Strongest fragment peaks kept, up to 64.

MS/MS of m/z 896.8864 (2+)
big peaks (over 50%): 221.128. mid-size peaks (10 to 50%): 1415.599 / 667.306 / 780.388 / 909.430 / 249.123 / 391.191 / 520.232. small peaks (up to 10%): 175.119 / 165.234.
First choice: TFEGGNDYEIFESER (confidence 0.99)
Precursor error: -0.3 ppm
Intensity explained: 96%
Bonds covered: 8 of 14
Observed mass: 1791.758 Da
Order taken from the database: T1-F2, G4-Y8, S13-E14
Assigned peaks:
175.12  y1
221.13  a2
249.12  b2
391.19  y3
520.23  y4
667.31  y5
780.39  y6
909.43  y7
1415.60  y12

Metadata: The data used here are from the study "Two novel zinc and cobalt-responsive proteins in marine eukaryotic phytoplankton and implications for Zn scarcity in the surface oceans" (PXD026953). The sample: organism: Thalassiosira pseudonana; strain: CCMP1335; material: whole cells; treatment: zinc added (no cobalt); time: log phase; medium: EDTA-buffered trace metal seawater medium. Digested with trypsin. Instrument of acquisition: Q Exactive.